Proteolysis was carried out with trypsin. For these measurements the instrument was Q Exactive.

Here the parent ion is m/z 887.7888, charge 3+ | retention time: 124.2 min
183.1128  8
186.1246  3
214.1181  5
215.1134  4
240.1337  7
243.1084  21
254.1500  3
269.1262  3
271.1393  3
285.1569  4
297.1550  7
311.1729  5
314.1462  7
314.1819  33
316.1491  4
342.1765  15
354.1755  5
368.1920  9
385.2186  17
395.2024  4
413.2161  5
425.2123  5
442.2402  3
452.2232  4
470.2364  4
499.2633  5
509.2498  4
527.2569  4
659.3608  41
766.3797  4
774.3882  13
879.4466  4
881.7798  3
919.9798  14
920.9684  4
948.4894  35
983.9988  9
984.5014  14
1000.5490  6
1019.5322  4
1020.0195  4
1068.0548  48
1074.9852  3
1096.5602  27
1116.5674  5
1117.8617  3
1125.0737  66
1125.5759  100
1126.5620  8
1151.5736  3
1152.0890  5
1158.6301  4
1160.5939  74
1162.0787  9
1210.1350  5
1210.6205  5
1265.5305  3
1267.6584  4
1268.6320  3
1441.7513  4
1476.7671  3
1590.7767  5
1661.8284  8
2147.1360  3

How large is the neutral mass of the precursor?
2660.345 Da [(m/z − 1.00728) × 3].

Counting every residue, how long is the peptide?
A total of 29 residues.

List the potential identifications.
GAGGVAGGPAAGPGRSPGESALLDGWLQR - confident

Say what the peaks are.
214.1181 (internal GGV), 215.1134 (a4), 240.1337 (internal PAA), 243.1084 (b4), 285.1569 (internal AGGV), 297.1550 (internal GPAA), 314.1819 (a5), 342.1765 (b5), 385.2186 (a6), 395.2024 (b6-H2O), 413.2161 (b6), 442.2402 (a7), 452.2232 (b7-H2O), 470.2364 (b7), 499.2633 (a8), 509.2498 (b8-H2O), 527.2569 (b8), 659.3608 (y5), 766.3797 (b11), 774.3882 (y6), 879.4466 (b22-NH3++), 881.7798 (precursor-H2O+++), 919.9798 (y17++), 948.4894 (y18++), 983.9988 (y19++), 984.5014 (y19++ iso1), 1000.5490 (y8), 1019.5322 (y20++), 1068.0548 (y21++), 1096.5602 (y22++), 1116.5674 (b15-NH3), 1125.0737 (y23++), 1125.5759 (y23++ iso1), 1151.5736 (y24-H2O++), 1152.0890 (y24-NH3++), 1158.6301 (y10), 1160.5939 (y24++), 1210.1350 (y25++), 1441.7513 (y13), 1590.7767 (b20)

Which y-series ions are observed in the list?
y5, y6, y8, y10, y13, y17, y18, y19, y20, y21, y22, y23, y24 and y25.

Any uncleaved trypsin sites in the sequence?
The missed-cleavage count is 1, with no cut after R15.